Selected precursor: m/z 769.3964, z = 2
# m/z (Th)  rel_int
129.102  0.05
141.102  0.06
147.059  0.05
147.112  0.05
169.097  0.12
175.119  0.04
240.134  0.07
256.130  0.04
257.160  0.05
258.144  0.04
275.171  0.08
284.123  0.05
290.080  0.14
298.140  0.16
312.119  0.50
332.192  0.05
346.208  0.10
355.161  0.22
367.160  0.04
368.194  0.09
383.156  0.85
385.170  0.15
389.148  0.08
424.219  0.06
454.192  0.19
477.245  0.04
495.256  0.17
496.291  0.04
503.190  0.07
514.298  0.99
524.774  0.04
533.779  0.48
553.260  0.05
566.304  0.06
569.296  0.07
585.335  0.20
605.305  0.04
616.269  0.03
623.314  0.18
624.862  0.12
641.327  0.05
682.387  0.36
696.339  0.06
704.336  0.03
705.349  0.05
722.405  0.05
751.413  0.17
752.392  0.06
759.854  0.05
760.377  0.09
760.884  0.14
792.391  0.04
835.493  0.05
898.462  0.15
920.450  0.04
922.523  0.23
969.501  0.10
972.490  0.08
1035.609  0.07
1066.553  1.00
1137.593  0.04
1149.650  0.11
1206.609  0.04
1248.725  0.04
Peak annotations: y8 (922.523); b11-H2O++ (623.314); parent-NH3++ (760.884); b2 (290.080); y11++ (624.862); y10 (1149.650); b3 (389.148); b8 (972.490); y2 (275.171); b4 (503.190); y9 (1035.609); y5 (566.304); b12++ (696.339); y1-H2O (129.102); y1 (147.112); y3 (332.192); a1 (147.059); y6 (722.405); y2-H2O (257.160); y7 (835.493); y2-NH3 (258.144); b10 (1206.609); y11 (1248.725); b5 (616.269)
Sequences that fit:
* C[Propionamide]DVNISLRPHGQK	75%
Observed mass: 1536.778 Da

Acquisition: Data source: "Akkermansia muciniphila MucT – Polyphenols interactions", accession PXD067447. Biological source: Akkermansia muciniphila ATCC BAA-835. The sample: strain: MucT (ATCC BAA-835); material: cells; medium: basal medium; treatment: vehicle control; time: 12 h. Proteins were digested with trypsin. Fragmentation was carried out by HCD, with Orbitrap Exploris 480 as the instrument.